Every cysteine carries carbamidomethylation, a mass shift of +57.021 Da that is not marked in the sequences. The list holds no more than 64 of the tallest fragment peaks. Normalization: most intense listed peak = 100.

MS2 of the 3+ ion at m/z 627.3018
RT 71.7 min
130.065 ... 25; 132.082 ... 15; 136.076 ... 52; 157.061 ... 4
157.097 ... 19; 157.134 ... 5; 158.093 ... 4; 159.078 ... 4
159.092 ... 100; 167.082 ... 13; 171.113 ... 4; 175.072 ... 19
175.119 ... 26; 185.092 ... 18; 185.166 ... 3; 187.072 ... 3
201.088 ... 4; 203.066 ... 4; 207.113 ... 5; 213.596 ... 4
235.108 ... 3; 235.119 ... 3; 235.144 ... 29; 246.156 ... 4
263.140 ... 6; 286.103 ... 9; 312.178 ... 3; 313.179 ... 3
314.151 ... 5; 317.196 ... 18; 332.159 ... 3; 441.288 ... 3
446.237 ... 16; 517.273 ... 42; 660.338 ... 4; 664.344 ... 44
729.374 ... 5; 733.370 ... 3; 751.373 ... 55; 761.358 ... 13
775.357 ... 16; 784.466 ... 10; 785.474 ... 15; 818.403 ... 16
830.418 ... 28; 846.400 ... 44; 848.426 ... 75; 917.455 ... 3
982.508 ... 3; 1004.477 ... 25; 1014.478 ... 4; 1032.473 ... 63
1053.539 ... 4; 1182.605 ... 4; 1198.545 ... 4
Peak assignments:
175.119,y_1
246.156,y_2
317.196,y_3
446.237,y_4
517.273,y_5
664.344,y_6
751.373,y_7
848.426,y_8
203.066,b_2
660.338,b_6
775.357,b_7
846.400,b_8
1032.473,b_9
158.093,y_1-NH3
733.370,y_7-H2O
830.418,y_8-H2O
286.103,b_3-H2O
1198.545,b_11-H2O
175.072,a_2
818.403,a_8
1004.477,a_9
157.097,int PS-CO
159.078,int DA-CO
167.082,int PS-H2O
185.092,int PS
187.072,int DA
201.088,int AE
207.113,int SF-CO
235.108,int SF
314.151,int PSF-H2O
332.159,int PSF
159.092,imm. W
Possible peptides:
  DSTSLRDAWPSFAEAAR, 99%
Modified residues: none | Molecular formula: C81H122N24O28 | Calculated mass: 1878.8860 Da | Protein match: Glutamyl-tRNA(Gln) amidotransferase subunit A (gatA, A0AAJ5VE89) | Observed mass: 1878.884 Da

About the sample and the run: The material is from Microbacterium sp. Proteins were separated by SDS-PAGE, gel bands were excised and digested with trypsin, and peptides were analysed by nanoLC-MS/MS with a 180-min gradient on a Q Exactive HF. Conditions of this sample: strain: HG3. enzyme=trypsin. The instrument in this experiment was Q Exactive HF.